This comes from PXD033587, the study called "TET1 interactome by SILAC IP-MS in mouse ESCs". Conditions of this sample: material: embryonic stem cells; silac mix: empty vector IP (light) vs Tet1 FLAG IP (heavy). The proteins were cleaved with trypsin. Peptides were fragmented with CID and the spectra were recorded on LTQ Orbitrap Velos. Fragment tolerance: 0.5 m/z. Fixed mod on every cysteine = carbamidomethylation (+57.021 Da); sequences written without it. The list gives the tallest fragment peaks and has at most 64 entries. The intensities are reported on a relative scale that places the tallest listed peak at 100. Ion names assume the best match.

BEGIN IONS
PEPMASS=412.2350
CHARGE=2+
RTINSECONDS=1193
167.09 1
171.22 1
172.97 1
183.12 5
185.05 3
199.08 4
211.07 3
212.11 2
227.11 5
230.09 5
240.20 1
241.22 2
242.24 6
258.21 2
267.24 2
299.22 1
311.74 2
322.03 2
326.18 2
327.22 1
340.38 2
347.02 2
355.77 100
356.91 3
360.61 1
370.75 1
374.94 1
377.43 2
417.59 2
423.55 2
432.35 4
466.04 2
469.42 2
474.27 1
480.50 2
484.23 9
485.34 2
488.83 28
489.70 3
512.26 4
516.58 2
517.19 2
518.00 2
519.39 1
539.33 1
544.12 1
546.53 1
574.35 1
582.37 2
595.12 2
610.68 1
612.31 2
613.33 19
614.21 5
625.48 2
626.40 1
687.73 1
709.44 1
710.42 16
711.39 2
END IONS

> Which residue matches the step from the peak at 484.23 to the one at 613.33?
Spacing 129.10 -> glutamate (E), residue mass 129.04.

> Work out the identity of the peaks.
185.05 = y1; 242.24 = y2; 484.23 = y4; 613.33 = y5; 710.42 = y6; 355.77 = y6++; 211.07 = b2; 183.12 = a2; 485.34 = y4 13C; 614.21 = y5 13C; 711.39 = y6 13C

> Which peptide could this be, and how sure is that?
LPEELGR[Label:13C(6)15N(4)]
How sure: 99%